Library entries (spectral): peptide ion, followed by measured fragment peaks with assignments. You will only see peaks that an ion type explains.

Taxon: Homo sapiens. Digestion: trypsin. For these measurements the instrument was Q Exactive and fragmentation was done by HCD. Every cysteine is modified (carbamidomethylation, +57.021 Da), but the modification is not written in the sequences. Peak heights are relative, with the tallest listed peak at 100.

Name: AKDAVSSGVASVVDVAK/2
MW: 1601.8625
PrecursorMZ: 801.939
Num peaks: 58
129.102 54 y1-H2O
130.086 5 y1-NH3
147.113 11 y1
183.113 3 b2-NH3
187.071 5 internal DA
187.108 2 internal VS
200.139 21 b2
201.124 2 y2-NH3
218.150 15 y2
240.135 2 internal AVS-H2O
244.129 3 internal KD
258.146 2 internal AVS
286.139 10 internal DAV
297.156 7 b3-H2O
314.172 2 internal VVD
315.166 20 b3
317.218 11 y3
358.207 3 a4
369.176 3 b4-NH3
373.173 2 internal DAVS
386.203 18 b4
401.203 2 internal SVVD
414.234 11 y4-H2O
432.244 15 y4
457.276 15 a5
467.260 2 b5-H2O
468.246 2 b5-NH3
485.271 22 b5
531.313 14 y5
544.309 3 a6
554.293 3 b6-H2O
572.302 7 b6
630.379 4 y6
641.327 2 b7-H2O
643.830 3 b14++
659.334 6 b7
716.356 4 b8
717.413 14 y7
766.421 7 y16++
788.450 23 y8
792.929 5 precursor-H2O++
797.414 2 b9-H2O
886.459 5 b10
887.523 6 y9
944.537 26 y10
955.480 3 b11-H2O
973.496 6 b11
1031.571 30 y11
1054.554 2 b12-H2O
1100.595 5 y12-H2O
1118.603 100 y12
1171.632 3 b13
1217.672 26 y13
1286.655 11 b14
1288.709 14 y14
1385.724 5 b15
1403.736 28 y15
1456.757 2 b16
ID confidence: 99%